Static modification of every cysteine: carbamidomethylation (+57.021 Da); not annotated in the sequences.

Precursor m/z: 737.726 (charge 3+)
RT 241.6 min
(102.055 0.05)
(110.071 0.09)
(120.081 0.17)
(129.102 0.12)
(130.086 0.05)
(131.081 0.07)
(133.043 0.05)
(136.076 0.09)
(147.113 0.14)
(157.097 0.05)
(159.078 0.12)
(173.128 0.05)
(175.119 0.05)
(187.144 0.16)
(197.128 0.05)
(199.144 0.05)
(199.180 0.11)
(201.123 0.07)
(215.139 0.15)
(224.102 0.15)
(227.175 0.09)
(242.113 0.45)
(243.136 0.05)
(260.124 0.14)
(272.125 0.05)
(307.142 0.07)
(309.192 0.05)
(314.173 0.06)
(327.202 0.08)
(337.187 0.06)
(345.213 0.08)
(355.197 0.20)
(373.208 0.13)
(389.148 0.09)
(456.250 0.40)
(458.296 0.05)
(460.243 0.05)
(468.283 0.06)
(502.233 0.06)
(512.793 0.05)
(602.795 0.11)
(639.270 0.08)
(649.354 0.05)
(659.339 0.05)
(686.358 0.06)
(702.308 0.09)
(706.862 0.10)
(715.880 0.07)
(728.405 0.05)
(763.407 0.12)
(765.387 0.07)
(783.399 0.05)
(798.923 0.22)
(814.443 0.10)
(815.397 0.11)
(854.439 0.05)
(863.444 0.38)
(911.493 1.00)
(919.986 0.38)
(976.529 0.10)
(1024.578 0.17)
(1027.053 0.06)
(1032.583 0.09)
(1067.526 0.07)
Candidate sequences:
  GTTLLEALDCILPPTRPTDK, firm, 99%
Elemental formula: C96H163N25O32S
Bonds covered: 13 of 19
Order not fixed by the main ion series: G1-T2, C10-I11, P14-R16, P17-D19
Annotated peaks:
102.06: imm E
129.10: y1-H2O
130.09: y1-NH3
131.08: a2
133.04: imm C(cam)
147.11: y1
159.08: b2
187.14: internal TL-CO
197.13: internal TL-H2O
199.18: internal LL-CO
215.14: internal TL
227.18: internal LL
242.11: b3-H2O
243.14: internal LE
260.12: b3
314.17: internal LEA
345.21: a4
355.20: b4-H2O
373.21: b4
389.15: internal LDC
456.25: y8++
460.24: y4
468.28: b5-H2O
502.23: internal LDCI
512.79: y9++
649.35: y11++
706.86: y12++
763.41: y13++
798.92: y14++
814.44: y7
854.44: y15-H2O++
863.44: y15++
911.49: y8
919.99: y16++
976.53: y17++
1024.58: y9
1027.05: y18++

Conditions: Source species: Homo sapiens. Recorded for this sample: material: cell line; strain: 59M. Fragmented by HCD.